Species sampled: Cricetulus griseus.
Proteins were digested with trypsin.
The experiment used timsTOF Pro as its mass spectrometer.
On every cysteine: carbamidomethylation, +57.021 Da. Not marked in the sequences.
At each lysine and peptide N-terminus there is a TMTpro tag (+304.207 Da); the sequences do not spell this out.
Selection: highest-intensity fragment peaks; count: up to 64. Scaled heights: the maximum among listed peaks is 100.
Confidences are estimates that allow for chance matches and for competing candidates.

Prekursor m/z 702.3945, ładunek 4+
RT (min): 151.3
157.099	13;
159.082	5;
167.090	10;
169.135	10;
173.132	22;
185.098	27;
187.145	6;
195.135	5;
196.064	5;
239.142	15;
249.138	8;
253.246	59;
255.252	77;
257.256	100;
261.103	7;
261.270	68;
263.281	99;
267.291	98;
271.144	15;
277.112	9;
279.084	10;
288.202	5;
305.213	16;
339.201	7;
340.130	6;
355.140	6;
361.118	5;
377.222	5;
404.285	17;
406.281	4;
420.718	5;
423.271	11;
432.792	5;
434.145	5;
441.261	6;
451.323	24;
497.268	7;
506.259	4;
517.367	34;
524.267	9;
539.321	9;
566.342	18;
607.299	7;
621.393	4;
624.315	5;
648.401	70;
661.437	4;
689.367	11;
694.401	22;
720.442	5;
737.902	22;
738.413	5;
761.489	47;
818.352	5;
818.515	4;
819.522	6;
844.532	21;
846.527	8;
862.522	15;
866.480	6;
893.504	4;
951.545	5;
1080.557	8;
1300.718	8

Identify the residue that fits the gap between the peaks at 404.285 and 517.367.
Observed difference: 113.082. Matching residue: leucine or isoleucine (L/I). Residue mass: 113.084.

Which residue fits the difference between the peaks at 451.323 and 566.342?
The gap is 115.019, which matches aspartate (D), residue mass 115.027.

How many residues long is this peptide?
20 residues long.

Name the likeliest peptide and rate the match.
VLMLTLQNDPPSLETGVQDK
Confidence: almost certain

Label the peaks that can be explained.
305.213 tag ion | 404.285 b1 | 451.323 y1 | 517.367 b2 | 524.267 int. PPSLE | 566.342 y2 | 648.401 b3 | 694.401 y3 | 737.902 y11^2+ | 761.489 b4 | 844.532 b5-18 | 862.522 b5 | 951.545 y6

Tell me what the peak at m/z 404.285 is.
m/z 404.285 is labelled b1, which refers to the first residue (V), charge 1+.

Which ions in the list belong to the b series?
b1, b2, b3, b4 and b5.